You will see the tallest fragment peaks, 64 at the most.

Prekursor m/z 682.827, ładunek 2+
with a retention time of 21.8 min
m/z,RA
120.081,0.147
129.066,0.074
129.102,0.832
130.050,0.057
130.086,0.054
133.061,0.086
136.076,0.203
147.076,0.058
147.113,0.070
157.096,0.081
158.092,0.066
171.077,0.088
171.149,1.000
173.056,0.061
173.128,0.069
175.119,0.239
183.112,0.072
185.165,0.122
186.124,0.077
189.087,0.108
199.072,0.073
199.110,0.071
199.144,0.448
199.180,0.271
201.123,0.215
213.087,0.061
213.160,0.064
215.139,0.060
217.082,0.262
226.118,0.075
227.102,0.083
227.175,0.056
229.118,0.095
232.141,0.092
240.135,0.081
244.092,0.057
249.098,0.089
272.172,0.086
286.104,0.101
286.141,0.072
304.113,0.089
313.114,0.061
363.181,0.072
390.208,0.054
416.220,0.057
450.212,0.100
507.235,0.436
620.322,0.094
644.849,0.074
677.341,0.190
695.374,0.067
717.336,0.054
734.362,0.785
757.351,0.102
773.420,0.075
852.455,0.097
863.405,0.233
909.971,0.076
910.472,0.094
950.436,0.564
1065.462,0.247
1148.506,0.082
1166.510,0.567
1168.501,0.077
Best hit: VVTDSEGGIGSMGR [99%]
Explained intensity: 61% | Backbone bonds with an ion: 12 of 13 | Order not fixed by the main ion series: none
Labelled peaks:
a2	171.149
y8	734.362
y12	1166.510
y10	950.436
b2	199.144
y5	507.235
int. TD	217.082
y11	1065.462
y1	175.119
y9	863.405
int. VT	201.123
y7	677.341
int. TD-28	189.087
int. TDS-18	286.104
y4	450.212
y6	620.322
y2	232.141
int. TDS	304.113
y12-18	1148.506
int. TD-18	199.072
int. VT-18	183.112
y3	363.181
int. VT-28	173.128
y1-17	158.092
int. EGG	244.092
y8-17	717.336

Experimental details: The study profiles surface-exposed and secreted proteins of allergenic fungal conidia by trypsin shaving, comparing the Aspergillus fumigatus surface proteome across growth temperatures and germination stages, and extends the comparison to Alternaria alternata, Penicillium rubens and Cladosporium herbarum. Experimental condition: organism: Alternaria alternata; material: resting conidia. Protein cleavage by trypsin. Note that the instrument was Q Exactive.